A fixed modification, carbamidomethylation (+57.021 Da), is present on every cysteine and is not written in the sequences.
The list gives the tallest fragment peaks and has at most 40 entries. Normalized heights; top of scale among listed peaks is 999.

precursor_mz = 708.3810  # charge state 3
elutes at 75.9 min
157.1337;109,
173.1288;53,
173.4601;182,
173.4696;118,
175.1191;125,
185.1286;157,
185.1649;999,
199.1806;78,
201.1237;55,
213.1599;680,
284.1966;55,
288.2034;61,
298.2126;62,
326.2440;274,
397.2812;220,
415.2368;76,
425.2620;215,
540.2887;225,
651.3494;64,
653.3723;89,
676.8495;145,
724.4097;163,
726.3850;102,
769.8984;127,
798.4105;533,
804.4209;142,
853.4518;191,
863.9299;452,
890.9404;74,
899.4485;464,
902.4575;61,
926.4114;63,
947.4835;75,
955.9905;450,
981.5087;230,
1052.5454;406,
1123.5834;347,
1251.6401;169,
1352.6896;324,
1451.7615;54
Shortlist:
1. VIIAMGSVTQAAQEAIDHLR | near certain
Mods: none | Mass error: +0.3 ppm | Bond coverage: 18 of 19 | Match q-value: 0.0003 | Stretches of unproven order: V1-I2
Explained peaks: 157.1337 -> int. IA-28, 173.1288 -> int. VT-28, 175.1191 -> y1, 185.1286 -> int. IA, 185.1649 -> a2, 201.1237 -> int. VT, 213.1599 -> b2, 288.2034 -> y2, 298.2126 -> int. IIA, 326.2440 -> b3, 397.2812 -> b4, 425.2620 -> y3, 540.2887 -> y4, 653.3723 -> y5, 676.8495 -> y12(2+), 724.4097 -> y6, 726.3850 -> y13(2+), 769.8984 -> y14(2+), 798.4105 -> y15(2+), 853.4518 -> y7, 863.9299 -> y16(2+), 890.9404 -> y17-17(2+), 899.4485 -> y17(2+), 947.4835 -> y18-17(2+), 955.9905 -> y18(2+), 981.5087 -> y8, 1052.5454 -> y9, 1123.5834 -> y10, 1251.6401 -> y11, 1352.6896 -> y12, 1451.7615 -> y13

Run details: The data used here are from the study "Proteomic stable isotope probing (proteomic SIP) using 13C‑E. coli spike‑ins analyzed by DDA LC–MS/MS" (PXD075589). Fecal and culture pellets lysed in SDS/DTT with sonication, TCA/acetone precipitation, urea resolubilisation, iodoacetamide alkylation, FASP trypsin digestion, desalting; spike-in mixes analysed by nanoLC-MS/MS (XSelect CSH C18) on Orbitrap Fusion in DDA mode. Conditions of this sample: organism: mouse gut microbiome with Escherichia coli spike-in; material: feces peptides spiked with E. coli peptides; treatment: 13C-labeled E. coli peptide spike-in; dose: 2 atom% 13C. Proteins were subjected to digestion with trypsin. Measured on Orbitrap Fusion (HCD).